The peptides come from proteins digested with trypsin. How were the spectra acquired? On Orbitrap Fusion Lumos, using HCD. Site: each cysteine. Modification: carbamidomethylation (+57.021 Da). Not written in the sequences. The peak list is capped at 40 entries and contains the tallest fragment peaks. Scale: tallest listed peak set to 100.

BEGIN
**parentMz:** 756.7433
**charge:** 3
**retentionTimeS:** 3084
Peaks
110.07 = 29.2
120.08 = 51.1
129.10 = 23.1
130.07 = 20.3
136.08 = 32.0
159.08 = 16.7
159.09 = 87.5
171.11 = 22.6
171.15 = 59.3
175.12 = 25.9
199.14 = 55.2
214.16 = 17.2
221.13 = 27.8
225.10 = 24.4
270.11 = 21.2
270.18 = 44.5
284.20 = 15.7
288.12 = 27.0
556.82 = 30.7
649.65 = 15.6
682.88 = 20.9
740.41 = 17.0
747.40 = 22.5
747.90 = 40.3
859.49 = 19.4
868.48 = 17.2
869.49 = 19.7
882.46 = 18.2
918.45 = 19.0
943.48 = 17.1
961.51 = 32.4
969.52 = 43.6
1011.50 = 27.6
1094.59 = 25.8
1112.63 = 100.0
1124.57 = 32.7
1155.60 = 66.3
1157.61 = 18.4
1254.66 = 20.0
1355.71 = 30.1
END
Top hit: VVALSTEGGVTVWTQSDLLHR (fairly confident, 90%)
Theoretical neutral mass: 2267.1910 Da
Observed mass: 2267.208 Da
Identified fragments: Imm-W = 159.09; y9 = 1155.60; a2 = 171.15; b2 = 199.14; b3 = 270.18; y8 = 969.52; y13-NH3 2+ = 747.90; y11 = 1355.71; Imm-H = 110.07; internal TEG = 288.12; y1 = 175.12; internal VA = 171.11; y13-H2O 2+ = 747.40; internal TEG-H2O = 270.11; y10 = 1254.66; y17 2+ = 943.48; y6 = 740.41; internal VAL = 284.20